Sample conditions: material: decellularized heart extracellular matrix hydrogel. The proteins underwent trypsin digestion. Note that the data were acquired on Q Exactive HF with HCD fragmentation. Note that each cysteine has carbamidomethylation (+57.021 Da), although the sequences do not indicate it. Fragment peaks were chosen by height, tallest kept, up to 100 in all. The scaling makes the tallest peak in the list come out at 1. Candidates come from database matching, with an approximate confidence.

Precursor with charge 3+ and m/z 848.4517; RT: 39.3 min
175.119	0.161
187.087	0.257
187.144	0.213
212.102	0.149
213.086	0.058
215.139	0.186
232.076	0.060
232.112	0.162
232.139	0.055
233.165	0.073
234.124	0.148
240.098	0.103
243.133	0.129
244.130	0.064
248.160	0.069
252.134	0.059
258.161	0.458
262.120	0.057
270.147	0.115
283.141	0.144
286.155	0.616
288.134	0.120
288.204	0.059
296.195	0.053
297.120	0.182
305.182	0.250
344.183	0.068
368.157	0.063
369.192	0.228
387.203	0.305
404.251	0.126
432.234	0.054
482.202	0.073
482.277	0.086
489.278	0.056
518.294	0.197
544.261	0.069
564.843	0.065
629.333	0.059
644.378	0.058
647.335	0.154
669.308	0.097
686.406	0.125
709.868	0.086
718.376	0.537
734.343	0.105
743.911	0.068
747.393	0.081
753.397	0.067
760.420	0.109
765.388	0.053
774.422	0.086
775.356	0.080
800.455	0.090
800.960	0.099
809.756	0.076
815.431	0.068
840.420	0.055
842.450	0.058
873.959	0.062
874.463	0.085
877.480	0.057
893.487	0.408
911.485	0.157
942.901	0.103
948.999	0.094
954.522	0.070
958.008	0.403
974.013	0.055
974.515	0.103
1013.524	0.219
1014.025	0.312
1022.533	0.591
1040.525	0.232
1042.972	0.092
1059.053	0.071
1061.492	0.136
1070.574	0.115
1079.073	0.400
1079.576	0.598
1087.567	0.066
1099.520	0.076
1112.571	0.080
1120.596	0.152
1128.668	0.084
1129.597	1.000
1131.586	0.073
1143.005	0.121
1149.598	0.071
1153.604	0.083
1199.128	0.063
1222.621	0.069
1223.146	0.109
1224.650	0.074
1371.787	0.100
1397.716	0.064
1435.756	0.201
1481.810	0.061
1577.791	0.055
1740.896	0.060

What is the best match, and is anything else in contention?
VWTIEEGELDKDRVIIENVGTK
Probability: 99%

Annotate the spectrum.
- y_2, 248.160
- y_3, 305.182
- y_4, 404.251
- y_5, 518.294
- y_6, 647.335
- y_7, 760.420
- y_10, 1128.668
- y_10^2, 564.843
- y_12, 1371.787
- y_12^2, 686.406
- y_13^2, 743.911
- y_14^2, 800.455
- y_16^2, 893.487
- y_17^2, 958.008
- y_18^2, 1022.533
- y_19^2, 1079.073
- y_20^2, 1129.597
- y_20^3, 753.397
- y_21^2, 1222.621
- y_21^3, 815.431
- b_2, 286.155
- b_3, 387.203
- b_5, 629.333
- b_16^2, 948.999
- b_17^2, 1013.524
- b_21^2, 1199.128
- y_18-17^2, 1014.025
- y_19-17^2, 1070.574
- y_20-18^2, 1120.596
- b_3-18, 369.192
- b_4-18, 482.277
- a_2, 258.161
- p-18^3, 842.450
- internal TI-28, 187.144
- internal TI, 215.139
- internal IE, 243.133
- internal DK, 244.130
- internal WT, 288.134
- internal TIE, 344.183
- y_14^2 iso1, 800.960
- y_19^2 iso1, 1079.576